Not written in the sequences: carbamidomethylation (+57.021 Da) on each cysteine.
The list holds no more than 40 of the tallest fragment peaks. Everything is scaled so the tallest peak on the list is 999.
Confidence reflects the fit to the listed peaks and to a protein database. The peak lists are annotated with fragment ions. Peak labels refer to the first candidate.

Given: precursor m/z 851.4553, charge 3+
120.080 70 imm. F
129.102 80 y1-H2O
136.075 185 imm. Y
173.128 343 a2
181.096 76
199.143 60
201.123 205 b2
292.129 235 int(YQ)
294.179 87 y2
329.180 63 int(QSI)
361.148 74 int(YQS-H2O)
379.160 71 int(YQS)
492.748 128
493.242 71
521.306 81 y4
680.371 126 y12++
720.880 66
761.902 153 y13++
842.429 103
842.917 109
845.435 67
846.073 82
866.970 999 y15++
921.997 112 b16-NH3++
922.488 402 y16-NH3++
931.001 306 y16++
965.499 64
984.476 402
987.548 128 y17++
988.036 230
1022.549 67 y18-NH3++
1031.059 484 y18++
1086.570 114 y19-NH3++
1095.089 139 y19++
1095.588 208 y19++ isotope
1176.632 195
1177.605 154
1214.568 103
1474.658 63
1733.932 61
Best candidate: TVYQSIQPIYPARIQTGDNLFK, probability 90%
Formula: C117H182N30O34 | Calculated mass: 2551.3435 Da | Mass error: +0.2 ppm | Cleavages seen: 10 of 21 | Measured neutral mass: 2551.344 Da

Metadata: Sample details: run type: standard. Note that fragmentation was by HCD. Material: synthetic peptides.